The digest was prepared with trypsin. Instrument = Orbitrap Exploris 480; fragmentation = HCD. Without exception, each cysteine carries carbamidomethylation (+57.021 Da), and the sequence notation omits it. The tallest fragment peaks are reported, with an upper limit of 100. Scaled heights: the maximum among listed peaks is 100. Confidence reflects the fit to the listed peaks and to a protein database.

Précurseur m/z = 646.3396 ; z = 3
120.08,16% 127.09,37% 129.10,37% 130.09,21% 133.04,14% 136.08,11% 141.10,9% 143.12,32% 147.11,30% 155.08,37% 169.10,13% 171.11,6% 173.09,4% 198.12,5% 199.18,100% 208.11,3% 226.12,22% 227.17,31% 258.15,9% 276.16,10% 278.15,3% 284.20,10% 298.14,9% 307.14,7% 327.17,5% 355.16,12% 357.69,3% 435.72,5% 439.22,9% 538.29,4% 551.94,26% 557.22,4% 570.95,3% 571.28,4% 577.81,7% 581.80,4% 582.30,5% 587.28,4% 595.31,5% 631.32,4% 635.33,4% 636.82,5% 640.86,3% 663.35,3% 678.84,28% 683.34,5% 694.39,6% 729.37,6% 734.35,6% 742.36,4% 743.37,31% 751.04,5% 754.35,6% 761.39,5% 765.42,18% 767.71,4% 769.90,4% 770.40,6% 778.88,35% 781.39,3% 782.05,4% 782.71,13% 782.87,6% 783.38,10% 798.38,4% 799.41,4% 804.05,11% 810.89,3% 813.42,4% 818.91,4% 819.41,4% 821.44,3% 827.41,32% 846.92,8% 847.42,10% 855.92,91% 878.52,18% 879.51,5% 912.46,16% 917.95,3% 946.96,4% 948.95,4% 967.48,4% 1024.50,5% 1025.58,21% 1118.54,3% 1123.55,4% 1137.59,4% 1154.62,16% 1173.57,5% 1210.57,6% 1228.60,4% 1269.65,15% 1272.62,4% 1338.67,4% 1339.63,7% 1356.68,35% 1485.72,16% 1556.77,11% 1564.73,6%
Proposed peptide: ILGPAESDEFLARVYEK
Est. probability: 0.99
Alternative assignments: none close
Modified residues: none | Calculated monoisotopic mass: 1935.9942 Da | Precursor mass error: +1.4 ppm | Explained intensity: 78% | Backbone bonds with an ion: 16 of 16 | Neutral mass: 1935.997 Da | Residues whose order the peaks leave open: none
Ions assigned: 147.11 is y1, 276.16 is y2, 439.22 is y3, 538.29 is y4, 694.39 is y5, 765.42 is y6, 878.52 is y7, 1025.58 is y8, 1154.62 is y9, 577.81 is y9++, 1269.65 is y10, 635.33 is y10++, 1356.68 is y11, 678.84 is y11++, 1485.72 is y12, 743.37 is y12++, 1556.77 is y13, 778.88 is y13++, 827.41 is y14++, 551.94 is y14+++, 855.92 is y15++, 570.95 is y15+++, 912.46 is y16++, 227.17 is b2, 284.20 is b3, 783.38 is b8, 129.10 is y1-H2O, 130.09 is y1-NH3, 258.15 is y2-H2O, 1137.59 is y9-NH3, 1338.67 is y11-H2O, 734.35 is y12-H2O++, 846.92 is y15-H2O++, 847.42 is y15-NH3++, 199.18 is a2, 127.09 is int. GP-CO, 141.10 is int. PA-CO, 143.12 is int. LG-CO, 155.08 is int. GP, 169.10 is int. PA, 171.11 is int. LG, 226.12 is int. GPA, 298.14 is int. PAE, 355.16 is int. GPAE, 120.08 is immonium F, 136.08 is immonium Y, 571.28 is y15+++ M+1